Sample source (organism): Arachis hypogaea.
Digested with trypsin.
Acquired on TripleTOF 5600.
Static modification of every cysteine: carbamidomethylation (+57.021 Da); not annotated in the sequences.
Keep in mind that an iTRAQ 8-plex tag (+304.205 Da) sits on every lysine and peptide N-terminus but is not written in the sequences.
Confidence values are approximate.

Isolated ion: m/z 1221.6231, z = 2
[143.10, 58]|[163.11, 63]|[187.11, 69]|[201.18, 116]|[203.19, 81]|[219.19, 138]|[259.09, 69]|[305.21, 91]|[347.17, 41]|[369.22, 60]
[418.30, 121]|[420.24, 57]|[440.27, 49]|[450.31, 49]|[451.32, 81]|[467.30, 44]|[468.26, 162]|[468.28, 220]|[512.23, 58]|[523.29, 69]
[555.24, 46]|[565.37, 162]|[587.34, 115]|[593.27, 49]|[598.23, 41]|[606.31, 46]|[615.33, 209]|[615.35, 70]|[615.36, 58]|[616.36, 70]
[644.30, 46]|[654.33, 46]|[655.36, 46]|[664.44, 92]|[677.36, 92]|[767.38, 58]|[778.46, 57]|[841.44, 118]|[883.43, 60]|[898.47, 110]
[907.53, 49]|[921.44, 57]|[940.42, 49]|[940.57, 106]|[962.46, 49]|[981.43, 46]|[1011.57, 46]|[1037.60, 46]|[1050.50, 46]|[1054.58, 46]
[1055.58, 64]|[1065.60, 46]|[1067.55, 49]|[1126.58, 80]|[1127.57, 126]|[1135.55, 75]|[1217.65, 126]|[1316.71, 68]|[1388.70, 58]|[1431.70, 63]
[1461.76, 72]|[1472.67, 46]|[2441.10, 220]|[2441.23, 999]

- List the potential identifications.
  YFPEGIDVYFENVGGK (99%)

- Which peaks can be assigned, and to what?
  intact tag = 305.21, a1 = 440.27, y1 = 451.32, b1 = 468.28, int(PEGID) = 512.23, y3 = 565.37, a2 = 587.34, b2 = 615.35, y4 = 664.44, y5 = 778.46, b4 = 841.44, b5 = 898.47, y6 = 907.53, y7 = 1054.58, b7 = 1126.58, y8 = 1217.65, y9 = 1316.71, b9 = 1388.70

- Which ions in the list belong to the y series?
  y1, y3, y4, y5, y6, y7, y8 and y9.